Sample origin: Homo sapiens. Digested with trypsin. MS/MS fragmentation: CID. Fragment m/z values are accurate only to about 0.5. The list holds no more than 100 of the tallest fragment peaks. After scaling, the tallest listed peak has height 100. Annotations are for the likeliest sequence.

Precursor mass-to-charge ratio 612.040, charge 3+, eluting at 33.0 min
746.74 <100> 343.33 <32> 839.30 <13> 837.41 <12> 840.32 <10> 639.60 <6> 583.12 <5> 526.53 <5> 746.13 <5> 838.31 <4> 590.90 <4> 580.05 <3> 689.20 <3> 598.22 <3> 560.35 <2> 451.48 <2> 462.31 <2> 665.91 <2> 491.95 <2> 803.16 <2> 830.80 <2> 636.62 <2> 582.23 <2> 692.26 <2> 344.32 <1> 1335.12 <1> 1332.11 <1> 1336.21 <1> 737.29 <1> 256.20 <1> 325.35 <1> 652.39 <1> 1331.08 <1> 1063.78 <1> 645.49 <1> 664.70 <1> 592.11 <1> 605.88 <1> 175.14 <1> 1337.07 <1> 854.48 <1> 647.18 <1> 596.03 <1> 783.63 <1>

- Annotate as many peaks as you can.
  y3	343.33
b5++	526.53
b6++	583.12
b7++	639.60
b8++	689.20
b9++	746.74
y8-NH3	837.41
y8-NH3 isotope	838.31

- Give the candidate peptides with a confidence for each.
  [TMTpro]-GK[TMTpro]EGAIIVDPAR
Posterior probability: 99%

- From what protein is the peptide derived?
  Protein unc-45 homolog A (UNC45A, Q9H3U1), residues 278 to 289.